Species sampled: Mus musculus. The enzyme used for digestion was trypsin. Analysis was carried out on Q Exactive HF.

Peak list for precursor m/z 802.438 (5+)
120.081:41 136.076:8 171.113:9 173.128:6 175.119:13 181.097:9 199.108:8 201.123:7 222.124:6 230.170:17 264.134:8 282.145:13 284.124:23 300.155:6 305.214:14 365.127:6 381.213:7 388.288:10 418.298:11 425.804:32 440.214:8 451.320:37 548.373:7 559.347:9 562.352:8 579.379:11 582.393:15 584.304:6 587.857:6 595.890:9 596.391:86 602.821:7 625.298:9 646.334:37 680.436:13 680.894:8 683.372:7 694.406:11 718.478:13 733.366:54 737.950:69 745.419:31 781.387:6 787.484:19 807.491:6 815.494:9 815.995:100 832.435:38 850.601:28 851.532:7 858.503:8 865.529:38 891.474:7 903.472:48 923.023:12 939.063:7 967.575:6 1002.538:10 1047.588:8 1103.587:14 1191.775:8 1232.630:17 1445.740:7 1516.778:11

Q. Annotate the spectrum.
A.
| m/z | ion |
|---|---|
| 175.119 | y1 |
| 646.334 | y5 |
| 733.366 | y6 |
| 832.435 | y7 |
| 903.472 | y8 |
| 1002.538 | y9 |
| 1103.587 | y10 |
| 1232.630 | y11 |
| 1445.740 | y13 |
| 1516.778 | y14 |
| 418.298 | b1 |
| 850.601 | b2 |
| 425.804 | b2++ |
| 1191.775 | b5 |
| 596.391 | b5++ |
| 680.436 | b7++ |
| 737.950 | b8++ |
| 787.484 | b9++ |
| 815.995 | b10++ |
| 865.529 | b11++ |
| 939.063 | b12++ |
| 967.575 | b13++ |
| 1047.588 | b14++ |
| 171.113 | int(VA) |
| 173.128 | int(TV-CO) |
| 181.097 | int(PT-H2O) |
| 199.108 | int(PT) |
| 201.123 | int(TV) |
| 282.145 | int(PTT-H2O) |
| 284.124 | int(PAD) |
| 300.155 | int(PTT) |
| 365.127 | int(FGC[Carbamidomethyl]) |
| 440.214 | int(PADVG) |
| 584.304 | int(PTTVAN) |
| 625.298 | int(PPFPAD) |
| 120.081 | imm. F |
| 305.214 | tag ion |

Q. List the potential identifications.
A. [TMTpro]-LK[TMTpro]PPFPADVGVFGC[Carbamidomethyl]PTTVANVETVAVSPTIC[Carbamidomethyl]R
Assignment confidence: 99%